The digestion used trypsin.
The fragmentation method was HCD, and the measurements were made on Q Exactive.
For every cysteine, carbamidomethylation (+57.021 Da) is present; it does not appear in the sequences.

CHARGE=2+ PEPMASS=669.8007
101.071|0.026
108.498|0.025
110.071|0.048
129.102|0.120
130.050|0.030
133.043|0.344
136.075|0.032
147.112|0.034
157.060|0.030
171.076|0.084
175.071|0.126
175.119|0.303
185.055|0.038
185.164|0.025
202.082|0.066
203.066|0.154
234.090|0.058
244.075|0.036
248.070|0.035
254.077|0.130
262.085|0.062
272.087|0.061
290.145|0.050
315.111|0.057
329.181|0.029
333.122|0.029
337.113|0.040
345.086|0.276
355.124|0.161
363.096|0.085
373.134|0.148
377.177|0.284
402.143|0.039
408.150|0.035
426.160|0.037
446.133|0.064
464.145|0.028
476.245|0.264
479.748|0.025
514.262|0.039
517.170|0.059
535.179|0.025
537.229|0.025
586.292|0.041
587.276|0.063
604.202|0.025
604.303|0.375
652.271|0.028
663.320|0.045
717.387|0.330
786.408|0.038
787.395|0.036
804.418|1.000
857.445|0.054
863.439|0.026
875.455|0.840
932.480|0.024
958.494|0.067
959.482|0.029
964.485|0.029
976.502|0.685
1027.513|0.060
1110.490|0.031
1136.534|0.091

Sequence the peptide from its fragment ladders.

Precursor m/z = 669.8007, charge = 2+, neutral mass = 1337.587 Da.

Take water plus a proton (19.018) as the start and read the y series from the C-terminus:
y1 175.119: +156.101 = R
y2 290.145: +115.026 = D
y3 377.177: +87.032 = S
y4 476.245: +99.068 = V
y5 604.303: +128.058 = Q
y6 717.387: +113.084 = L/I
y7 804.418: +87.031 = S
y8 875.455: +71.037 = A
y9 976.502: +101.047 = T
y10 1136.534: +160.032 = C(+57.02)
Spacing between the final y ion and MH+: 202.06 = a gap that could be A + M, or D + S

Series: b; read from: N-terminus; start: a proton (1.007):
b2 203.066: +202.059 = a gap that could be A + M, or D + S
b3 363.096: +160.030 = C(+57.02)
b4 464.145: +101.049 = T
b5 535.179: +71.034 = A

Putting the steps together: <202.059>CTASLQVSDR. This is not a full sequence. Each L may be isoleucine.

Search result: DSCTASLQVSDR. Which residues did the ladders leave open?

Gap 202.059 -> DS (202.059)
Its calculated mass is 1337.588 Da, and the precursor gives 1337.587.

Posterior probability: 0.99
Fragment matches: 175.119 -> y1+ +R, 290.145 -> y2+ +D, 377.177 -> y3+ +S, 476.245 -> y4+ +V, 604.303 -> y5+ +Q, 717.387 -> y6+ +L, 804.418 -> y7+ +S, 875.455 -> y8+ +A, 976.502 -> y9+ +T, 1136.534 -> y10+ +C, 203.066 -> b2+ +DS, 363.096 -> b3+ +C, 464.145 -> b4+ +T, 535.179 -> b5+ +A, 586.292 -> y5-H2O+, 587.276 -> y5-NH3+, 786.408 -> y7-H2O+, 787.395 -> y7-NH3+, 857.445 -> y8-H2O+, 958.494 -> y9-H2O+, 959.482 -> y9-NH3+, 479.748 -> y9-H2O++, 185.055 -> b2-H2O+, 345.086 -> b3-H2O+, 446.133 -> b4-H2O+, 517.170 -> b5-H2O+, 604.202 -> b6-H2O+, 175.071 -> a2+, 234.090 -> internal CT-CO, 244.075 -> internal CT-H2O, 248.070 -> internal SC, 262.085 -> internal CT, 315.111 -> internal CTA-H2O, 329.181 -> internal SLQ, 333.122 -> internal CTA, 101.071 -> immonium Q, 133.043 -> immonium C(cam)